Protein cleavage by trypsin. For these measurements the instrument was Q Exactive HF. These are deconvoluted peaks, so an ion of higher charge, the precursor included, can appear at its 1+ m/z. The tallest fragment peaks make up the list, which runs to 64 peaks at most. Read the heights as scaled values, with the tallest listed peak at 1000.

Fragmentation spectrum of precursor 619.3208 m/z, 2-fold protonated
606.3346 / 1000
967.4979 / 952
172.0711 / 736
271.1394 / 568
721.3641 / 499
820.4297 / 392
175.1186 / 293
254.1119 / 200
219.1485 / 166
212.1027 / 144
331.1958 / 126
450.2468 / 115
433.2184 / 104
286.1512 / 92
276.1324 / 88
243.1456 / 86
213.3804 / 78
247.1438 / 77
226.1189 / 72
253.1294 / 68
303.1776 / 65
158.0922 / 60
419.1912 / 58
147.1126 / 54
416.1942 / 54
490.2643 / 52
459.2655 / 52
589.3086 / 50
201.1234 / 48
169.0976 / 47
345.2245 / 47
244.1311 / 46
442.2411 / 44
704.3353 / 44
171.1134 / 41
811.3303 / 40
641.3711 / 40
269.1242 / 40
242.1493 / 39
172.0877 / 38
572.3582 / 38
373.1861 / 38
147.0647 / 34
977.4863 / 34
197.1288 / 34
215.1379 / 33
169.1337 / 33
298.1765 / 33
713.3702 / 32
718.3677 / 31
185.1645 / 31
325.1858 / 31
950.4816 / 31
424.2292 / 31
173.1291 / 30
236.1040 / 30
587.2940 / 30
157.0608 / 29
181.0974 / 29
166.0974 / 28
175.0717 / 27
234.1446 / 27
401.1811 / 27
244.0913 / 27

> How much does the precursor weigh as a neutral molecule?
1236.627 Da; that is (m/z − 1.00728) times 2.

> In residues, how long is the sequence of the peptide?
11 residues in total.

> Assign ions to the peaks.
[(175.1186, "y1 +R"), (303.1776, "y2 +Q"), (450.2468, "y3 +F"), (606.3346, "y5 +GV"), (721.3641, "y6 +D"), (820.4297, "y7 +V"), (967.4979, "y8 +F"), (172.0711, "b2 +NG"), (271.1394, "b3 +V"), (158.0922, "y1-NH3"), (286.1512, "y2-NH3"), (433.2184, "y3-NH3"), (589.3086, "y5-NH3"), (704.3353, "y6-NH3"), (253.1294, "b3-H2O"), (254.1119, "b3-NH3"), (401.1811, "b4-NH3"), (243.1456, "a3"), (219.1485, "int VF-CO"), (247.1438, "int VF"), (276.1324, "int FQ"), (419.1912, "int FVDG")]

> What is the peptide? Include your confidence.
NGVFVDGVFQR
Conf.: 99%
Other candidates: none in contention

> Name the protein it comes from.
Forkhead box protein K2 (FOXK2, Q01167), residues 119 to 129.

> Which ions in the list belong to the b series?
b2 and b3.